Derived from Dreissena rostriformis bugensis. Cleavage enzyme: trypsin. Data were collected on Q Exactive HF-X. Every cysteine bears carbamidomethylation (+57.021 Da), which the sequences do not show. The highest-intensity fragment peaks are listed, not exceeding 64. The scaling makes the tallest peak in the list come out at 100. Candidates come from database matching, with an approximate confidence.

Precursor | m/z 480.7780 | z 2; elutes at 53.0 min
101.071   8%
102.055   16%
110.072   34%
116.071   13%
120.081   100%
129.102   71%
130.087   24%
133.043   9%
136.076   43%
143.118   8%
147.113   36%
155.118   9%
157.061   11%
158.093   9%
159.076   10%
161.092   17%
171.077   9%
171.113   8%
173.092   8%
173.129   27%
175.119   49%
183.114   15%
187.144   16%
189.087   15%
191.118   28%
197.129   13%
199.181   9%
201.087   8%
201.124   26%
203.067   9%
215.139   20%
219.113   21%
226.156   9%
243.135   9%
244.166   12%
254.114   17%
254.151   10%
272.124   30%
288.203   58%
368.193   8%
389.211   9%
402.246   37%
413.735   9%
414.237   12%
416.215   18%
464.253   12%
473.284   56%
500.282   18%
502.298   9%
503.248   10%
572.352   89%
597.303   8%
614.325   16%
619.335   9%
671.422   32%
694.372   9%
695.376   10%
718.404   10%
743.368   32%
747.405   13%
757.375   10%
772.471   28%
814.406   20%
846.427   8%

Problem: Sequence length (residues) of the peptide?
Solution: Residues: 10.

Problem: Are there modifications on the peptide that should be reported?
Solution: No.

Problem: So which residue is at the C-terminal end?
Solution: Arginine, symbol R.

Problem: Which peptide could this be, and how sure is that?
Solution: {"TSTVVAGIGR": "99%"}

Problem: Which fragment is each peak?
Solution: 175.119: y1 | 402.246: y4 | 473.284: y5 | 572.352: y6 | 671.422: y7 | 772.471: y8 | 189.087: b2 | 158.093: y1-NH3 | 171.077: b2-H2O | 272.124: b3-H2O | 161.092: a2

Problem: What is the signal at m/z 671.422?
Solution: You are looking at y7 at m/z 671.422, which corresponds to the last 7 residues (VVAGIGR), charge 1+.